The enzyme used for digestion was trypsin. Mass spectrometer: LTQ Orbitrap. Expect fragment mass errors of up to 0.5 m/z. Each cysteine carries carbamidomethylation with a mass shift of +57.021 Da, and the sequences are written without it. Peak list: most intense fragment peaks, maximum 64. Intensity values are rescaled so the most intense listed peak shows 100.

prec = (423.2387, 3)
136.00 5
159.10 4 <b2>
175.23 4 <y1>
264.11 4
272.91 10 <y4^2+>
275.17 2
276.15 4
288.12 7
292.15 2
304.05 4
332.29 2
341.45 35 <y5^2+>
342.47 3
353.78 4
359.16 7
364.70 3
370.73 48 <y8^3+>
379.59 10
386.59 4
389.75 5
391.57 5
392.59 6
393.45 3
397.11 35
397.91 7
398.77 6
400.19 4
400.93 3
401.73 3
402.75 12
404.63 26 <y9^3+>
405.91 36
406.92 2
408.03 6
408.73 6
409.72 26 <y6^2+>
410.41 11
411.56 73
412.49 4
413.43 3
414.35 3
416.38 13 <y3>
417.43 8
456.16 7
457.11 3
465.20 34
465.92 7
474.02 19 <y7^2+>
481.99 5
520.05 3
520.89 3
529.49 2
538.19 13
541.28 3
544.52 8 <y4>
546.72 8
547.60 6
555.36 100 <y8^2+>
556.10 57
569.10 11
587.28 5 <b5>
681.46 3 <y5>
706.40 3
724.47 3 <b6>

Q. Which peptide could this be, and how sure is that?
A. GTYQHHKKIR
Estimated confidence: confident, 99%
Other possibilities: none

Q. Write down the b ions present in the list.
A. b2, b5 and b6.

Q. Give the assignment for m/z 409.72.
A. Identity of m/z 409.72: y6^2+ - the last 6 residues (HHKKIR), charge 2+.

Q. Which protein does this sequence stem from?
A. Eukaryotic translation initiation factor 5B (OsJ_19759, B9FJ04), residues 983 to 992 (shared; other genes: 2).

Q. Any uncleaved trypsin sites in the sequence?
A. Cleavage did not occur after K7 and K8; the total is 2.